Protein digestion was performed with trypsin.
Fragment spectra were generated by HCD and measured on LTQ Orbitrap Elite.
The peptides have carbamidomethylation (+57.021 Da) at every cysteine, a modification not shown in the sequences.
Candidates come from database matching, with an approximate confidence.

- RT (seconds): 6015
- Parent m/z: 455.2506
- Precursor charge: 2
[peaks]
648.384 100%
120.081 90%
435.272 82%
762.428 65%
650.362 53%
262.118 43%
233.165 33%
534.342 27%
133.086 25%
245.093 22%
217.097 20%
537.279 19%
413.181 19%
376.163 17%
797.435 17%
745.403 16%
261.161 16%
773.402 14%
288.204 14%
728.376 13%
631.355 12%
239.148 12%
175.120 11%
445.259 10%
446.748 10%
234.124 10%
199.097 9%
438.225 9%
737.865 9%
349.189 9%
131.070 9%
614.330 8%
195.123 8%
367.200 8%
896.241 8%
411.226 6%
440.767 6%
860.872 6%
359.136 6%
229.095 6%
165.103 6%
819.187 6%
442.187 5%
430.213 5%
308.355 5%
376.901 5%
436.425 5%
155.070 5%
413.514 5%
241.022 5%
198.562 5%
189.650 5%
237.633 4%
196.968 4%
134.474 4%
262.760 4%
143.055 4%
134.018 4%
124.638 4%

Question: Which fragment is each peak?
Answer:
m/z 648.384: y5
m/z 120.081: imm F
m/z 435.272: y3
m/z 762.428: y6
m/z 262.118: b2
m/z 233.165: int(FL-28)
m/z 534.342: y4
m/z 245.093: b2-17
m/z 376.163: b3
m/z 745.403: y6-17
m/z 261.161: int(FL)
m/z 288.204: y2
m/z 631.355: y5-17
m/z 175.120: y1
m/z 234.124: a2
m/z 359.136: b3-17
m/z 229.095: int(NN)

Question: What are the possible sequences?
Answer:
  FNNVFLR: confident, 99%

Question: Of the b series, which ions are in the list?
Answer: b2 and b3.

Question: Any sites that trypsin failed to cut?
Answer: Missed cleavages: none.

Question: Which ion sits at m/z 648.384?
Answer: The peak at m/z 648.384 is the ion y5, which here means the last 5 residues (NVFLR), charge 1+.

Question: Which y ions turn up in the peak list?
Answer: y1, y2, y3, y4, y5 and y6.